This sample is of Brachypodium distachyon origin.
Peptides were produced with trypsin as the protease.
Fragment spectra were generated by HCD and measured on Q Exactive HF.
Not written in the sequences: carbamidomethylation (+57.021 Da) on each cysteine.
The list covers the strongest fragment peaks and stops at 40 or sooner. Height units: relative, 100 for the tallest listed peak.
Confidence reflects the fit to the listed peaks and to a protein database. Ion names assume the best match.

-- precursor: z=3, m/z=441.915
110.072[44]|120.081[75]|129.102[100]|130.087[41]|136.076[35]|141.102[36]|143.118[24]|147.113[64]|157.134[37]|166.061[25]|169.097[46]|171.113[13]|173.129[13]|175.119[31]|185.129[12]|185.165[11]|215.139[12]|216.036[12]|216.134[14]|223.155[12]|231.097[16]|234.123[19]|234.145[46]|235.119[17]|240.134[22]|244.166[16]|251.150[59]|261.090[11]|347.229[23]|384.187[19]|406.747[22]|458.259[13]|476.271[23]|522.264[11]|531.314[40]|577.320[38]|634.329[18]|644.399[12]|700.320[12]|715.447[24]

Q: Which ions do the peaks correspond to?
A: y1 147.113 | y2 234.145 | y3 347.229 | y4 476.271 | y5 577.320 | b2 251.150 | b6 634.329 | y1-H2O 129.102 | y1-NH3 130.087 | y2-H2O 216.134 | y4-H2O 458.259 | a2 223.155 | internal PATN 384.187 | immonium H 110.072

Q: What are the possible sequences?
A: LHPATNLTELSK
Posterior probability: 99%
Other contenders: none

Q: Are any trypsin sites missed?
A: The peptide contains none.

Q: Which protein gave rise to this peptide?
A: Glutathione reductase (LOC100823986, I1IDS6), residues 259 to 270.

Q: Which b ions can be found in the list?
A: b2 and b6.

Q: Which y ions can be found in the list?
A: y1, y2, y3, y4 and y5.